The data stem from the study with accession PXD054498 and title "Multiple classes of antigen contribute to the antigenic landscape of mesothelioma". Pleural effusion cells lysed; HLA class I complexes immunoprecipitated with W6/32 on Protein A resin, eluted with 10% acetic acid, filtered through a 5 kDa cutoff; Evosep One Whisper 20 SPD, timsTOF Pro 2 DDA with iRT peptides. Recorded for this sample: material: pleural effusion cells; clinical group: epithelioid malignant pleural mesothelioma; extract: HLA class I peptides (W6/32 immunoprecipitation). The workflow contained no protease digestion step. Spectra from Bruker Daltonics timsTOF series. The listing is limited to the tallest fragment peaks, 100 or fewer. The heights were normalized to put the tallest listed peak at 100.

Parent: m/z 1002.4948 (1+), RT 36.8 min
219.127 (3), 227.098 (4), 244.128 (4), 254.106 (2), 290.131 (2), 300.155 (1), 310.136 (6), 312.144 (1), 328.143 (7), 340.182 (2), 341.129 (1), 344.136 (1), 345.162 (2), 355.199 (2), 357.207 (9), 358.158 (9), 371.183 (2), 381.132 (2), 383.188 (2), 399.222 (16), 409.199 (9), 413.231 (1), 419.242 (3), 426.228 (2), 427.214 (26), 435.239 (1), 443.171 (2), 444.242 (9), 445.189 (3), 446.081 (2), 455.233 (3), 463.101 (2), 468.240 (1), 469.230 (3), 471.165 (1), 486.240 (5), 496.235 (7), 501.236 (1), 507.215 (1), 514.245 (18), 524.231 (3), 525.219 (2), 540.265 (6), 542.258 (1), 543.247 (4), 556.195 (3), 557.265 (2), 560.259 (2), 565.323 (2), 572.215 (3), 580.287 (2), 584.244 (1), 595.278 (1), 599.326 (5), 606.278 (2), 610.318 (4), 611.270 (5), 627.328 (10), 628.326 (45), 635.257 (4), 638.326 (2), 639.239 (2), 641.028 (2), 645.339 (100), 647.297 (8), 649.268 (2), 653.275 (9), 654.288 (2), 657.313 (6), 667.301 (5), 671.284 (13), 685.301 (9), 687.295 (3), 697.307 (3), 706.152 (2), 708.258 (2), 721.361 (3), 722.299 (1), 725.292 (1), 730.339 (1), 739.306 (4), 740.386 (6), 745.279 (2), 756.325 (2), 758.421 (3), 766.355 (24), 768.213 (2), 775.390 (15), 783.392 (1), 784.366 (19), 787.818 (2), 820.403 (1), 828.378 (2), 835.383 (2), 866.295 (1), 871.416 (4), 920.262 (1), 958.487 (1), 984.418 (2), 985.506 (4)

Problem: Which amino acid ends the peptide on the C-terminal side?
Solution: Leucine or isoleucine, L/I.

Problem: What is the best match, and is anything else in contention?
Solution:
1. DEIPETVSL, very strong, 99%

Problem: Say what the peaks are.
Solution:
219.127,y2
310.136,int PET-H2O
328.143,int PET
340.182,int EIP
358.158,b3
419.242,y4
427.214,int PETV
469.230,int EIPE
514.245,int PETVS
584.244,b5
627.328,y6-H2O
645.339,y6
667.301,b6-H2O
685.301,b6
740.386,y7-H2O
758.421,y7
766.355,b7-H2O
784.366,b7
871.416,b8

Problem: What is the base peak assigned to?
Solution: Assignment for m/z 645.339: y6, i.e. the last 6 residues (PETVSL), charge 1+.